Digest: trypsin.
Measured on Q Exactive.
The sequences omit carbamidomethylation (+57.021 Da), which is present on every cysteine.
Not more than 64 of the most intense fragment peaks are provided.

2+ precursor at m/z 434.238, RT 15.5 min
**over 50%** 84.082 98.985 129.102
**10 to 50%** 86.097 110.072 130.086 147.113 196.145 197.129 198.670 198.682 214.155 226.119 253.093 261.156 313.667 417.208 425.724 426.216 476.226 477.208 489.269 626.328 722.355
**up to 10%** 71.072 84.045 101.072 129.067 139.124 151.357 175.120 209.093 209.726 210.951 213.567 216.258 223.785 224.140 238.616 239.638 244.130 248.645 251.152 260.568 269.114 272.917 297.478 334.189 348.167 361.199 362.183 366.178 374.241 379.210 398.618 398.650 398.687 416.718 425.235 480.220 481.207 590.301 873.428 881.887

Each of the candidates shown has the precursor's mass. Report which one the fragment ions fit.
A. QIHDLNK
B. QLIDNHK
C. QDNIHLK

Answer: A

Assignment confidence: firm
Peak assignments:
147.113 y1
261.156 y2
374.241 y3
489.269 y4
626.328 y5
313.667 y5 2+
379.210 b3
129.102 y1-H2O
130.086 y1-NH3
244.130 y2-NH3
224.140 b2-H2O
361.199 b3-H2O
362.183 b3-NH3
476.226 b4-H2O
477.208 b4-NH3
238.616 b4-H2O 2+
101.072 a1
214.155 a2
425.235 precursor-H2O 2+
425.724 precursor-NH3 2+
366.178 internal-IHD
480.220 internal-HDLN
84.045 immonium Q-NH3
84.082 immonium K-NH3
86.097 immonium L/I
110.072 immonium H